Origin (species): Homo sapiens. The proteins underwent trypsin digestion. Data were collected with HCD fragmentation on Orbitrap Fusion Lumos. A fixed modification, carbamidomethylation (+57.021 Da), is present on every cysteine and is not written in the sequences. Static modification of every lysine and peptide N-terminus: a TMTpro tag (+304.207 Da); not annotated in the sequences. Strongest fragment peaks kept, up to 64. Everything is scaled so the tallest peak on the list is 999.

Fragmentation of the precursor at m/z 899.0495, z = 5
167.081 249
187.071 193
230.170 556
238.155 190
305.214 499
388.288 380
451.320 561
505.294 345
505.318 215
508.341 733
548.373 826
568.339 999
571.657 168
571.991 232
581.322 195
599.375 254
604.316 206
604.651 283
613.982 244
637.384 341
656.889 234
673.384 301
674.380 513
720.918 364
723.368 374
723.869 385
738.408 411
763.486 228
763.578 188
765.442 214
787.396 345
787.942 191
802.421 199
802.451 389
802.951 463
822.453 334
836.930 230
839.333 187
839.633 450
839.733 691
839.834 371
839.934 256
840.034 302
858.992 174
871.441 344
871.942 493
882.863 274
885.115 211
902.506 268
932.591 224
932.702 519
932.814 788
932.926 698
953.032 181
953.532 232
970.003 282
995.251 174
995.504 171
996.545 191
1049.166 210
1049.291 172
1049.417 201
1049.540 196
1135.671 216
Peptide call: SGKQGS[+79.9663]PDQVS[+79.9663]PVSEM[+15.9949]TSTSLYQDKQEGK (favoured, 80%) or SGKQGS[+79.9663]PDQVSPVS[+79.9663]EM[+15.9949]TSTSLYQDKQEGK (outside chance, 10%)
The doubt is over which residue is modified.
Protein's organism: Homo sapiens
Neutral mass: 4490.211 Da
Marked peaks (first sequence): 305.214 [intact tag], 451.320 [y1], 505.318 [b4(2+)], 508.341 [y2], 568.339 [b6-H3PO4(2+)], 599.375 [y5(2+)], 637.384 [y3], 656.889 [y6(2+)], 674.380 [b8-H3PO4(2+)], 720.918 [y7(2+)], 723.368 [b8(2+)], 723.869 [b8(2+) iso1], 738.408 [b9-H3PO4(2+)], 765.442 [y4], 787.396 [b9(2+)], 787.942 [b10-H3PO4(2+)], 802.451 [y8(2+)], 802.951 [y8(2+) iso1], 836.930 [b10(2+)], 858.992 [y9(2+)], 871.441 [b11-H3PO4(2+)], 871.942 [b11-H3PO4(2+) iso1], 902.506 [y10(2+)], 953.032 [y11(2+)], 953.532 [y11(2+) iso1], 996.545 [y12(2+)], 1135.671 [b6-H3PO4]